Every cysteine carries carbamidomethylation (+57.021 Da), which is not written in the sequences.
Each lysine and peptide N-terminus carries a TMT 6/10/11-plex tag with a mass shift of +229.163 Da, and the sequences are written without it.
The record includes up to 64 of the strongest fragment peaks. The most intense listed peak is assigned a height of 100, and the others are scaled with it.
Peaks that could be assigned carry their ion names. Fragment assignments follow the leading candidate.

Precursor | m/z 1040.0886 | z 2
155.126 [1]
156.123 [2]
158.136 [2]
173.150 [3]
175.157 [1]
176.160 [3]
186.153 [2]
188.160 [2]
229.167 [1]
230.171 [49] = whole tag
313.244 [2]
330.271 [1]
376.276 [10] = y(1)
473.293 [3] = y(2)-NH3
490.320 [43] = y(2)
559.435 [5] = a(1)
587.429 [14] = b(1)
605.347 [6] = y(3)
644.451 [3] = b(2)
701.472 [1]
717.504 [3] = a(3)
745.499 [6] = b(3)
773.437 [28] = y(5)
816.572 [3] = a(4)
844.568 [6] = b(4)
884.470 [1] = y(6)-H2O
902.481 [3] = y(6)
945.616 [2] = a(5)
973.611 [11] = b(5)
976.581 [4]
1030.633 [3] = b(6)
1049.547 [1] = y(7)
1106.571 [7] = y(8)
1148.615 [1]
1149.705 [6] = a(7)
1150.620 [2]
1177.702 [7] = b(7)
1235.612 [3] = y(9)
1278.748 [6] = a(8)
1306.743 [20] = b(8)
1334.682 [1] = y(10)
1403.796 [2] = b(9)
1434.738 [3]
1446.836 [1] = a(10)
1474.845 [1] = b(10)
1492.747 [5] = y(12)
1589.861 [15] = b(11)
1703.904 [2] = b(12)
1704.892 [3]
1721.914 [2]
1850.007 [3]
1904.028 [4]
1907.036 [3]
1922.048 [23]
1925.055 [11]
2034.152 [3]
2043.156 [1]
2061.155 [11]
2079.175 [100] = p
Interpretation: KGTVEGFEPADNK 99%
PTMs: only the fixed ones; Calculated monoisotopic mass: 2078.1617 Da; Bonds covered: 12 of 12; Protein match: Signal recognition particle 14 kDa protein (SRP14, P37108); Location: 43-55; Organism: Homo sapiens; Precursor neutral mass: 2078.163 Da; Order not shown by the fragments: none

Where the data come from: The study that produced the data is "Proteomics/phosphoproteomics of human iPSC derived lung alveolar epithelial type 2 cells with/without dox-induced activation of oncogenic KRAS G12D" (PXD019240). organism=Homo sapiens. Conditions of this sample: strain: iPSC line with NKX2-1 GFP and SFTPC tdTomato reporters; material: iPSC-derived alveolar epithelial type 2 cells; genotype: doxycycline-inducible KRAS G12D in AAVS1; extract: whole proteome; tmt mix: doxycycline vs vehicle. Peptides were generated by digestion with trypsin. What were the spectra measured on? Q Exactive HF-X. Charge deconvolution was applied to those fragments whose charge was readable.